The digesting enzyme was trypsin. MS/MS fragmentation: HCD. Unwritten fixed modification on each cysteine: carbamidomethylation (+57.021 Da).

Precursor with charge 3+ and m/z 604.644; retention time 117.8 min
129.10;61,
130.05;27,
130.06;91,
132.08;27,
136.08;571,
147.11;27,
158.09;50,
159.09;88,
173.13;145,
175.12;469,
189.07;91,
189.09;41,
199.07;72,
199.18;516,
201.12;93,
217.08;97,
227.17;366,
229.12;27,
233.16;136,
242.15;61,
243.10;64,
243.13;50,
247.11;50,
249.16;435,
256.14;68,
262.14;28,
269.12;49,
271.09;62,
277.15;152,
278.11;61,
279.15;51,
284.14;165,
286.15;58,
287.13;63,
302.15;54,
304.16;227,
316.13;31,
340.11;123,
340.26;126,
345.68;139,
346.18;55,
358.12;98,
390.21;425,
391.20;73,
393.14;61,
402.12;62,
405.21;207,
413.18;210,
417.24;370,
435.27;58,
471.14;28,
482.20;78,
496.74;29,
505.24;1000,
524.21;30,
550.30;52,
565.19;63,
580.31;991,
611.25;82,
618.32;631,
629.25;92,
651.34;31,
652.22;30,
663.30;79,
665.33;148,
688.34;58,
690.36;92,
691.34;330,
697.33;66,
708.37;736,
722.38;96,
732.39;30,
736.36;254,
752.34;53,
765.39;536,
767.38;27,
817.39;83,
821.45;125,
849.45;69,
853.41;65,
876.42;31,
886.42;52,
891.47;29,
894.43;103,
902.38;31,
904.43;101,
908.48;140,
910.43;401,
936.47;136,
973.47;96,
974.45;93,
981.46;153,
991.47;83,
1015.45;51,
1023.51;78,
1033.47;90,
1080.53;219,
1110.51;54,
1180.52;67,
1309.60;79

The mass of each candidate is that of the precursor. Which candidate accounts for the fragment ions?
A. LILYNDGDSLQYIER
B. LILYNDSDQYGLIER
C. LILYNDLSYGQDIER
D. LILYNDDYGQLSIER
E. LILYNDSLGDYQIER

A, which is LILYNDGDSLQYIER. The b and y ions that match come to 15 for A, 8 for B, 8 for C, 8 for D and 9 for E.

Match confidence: 99%
Explained peaks:
  580.31 y4
  708.37 y5
  136.08 imm(Y)
  199.18 a2
  175.12 y1
  249.16 internal-LY-28
  417.24 y3
  227.17 b2
  691.34 y5-17
  304.16 y2
  1080.53 y9
  405.21 internal-LQY
  277.15 internal-LY
  173.13 internal-SL-28
  908.48 y7
  345.68 y5-18(2+)
  340.26 b3
  821.45 y6
  904.43 b8
  973.47 b9-18
  201.12 internal-SL
  974.45 b9-17
  690.36 y5-18
  991.47 b9
  1309.60 y11
  1023.51 y8
  287.13 y2-17
  402.12 internal-NDGD
  242.15 internal-LQ
  278.11 internal-YN
  393.14 internal-YND
  286.15 y2-18
  158.09 y1-17
  243.13 internal-IE
  732.39 b6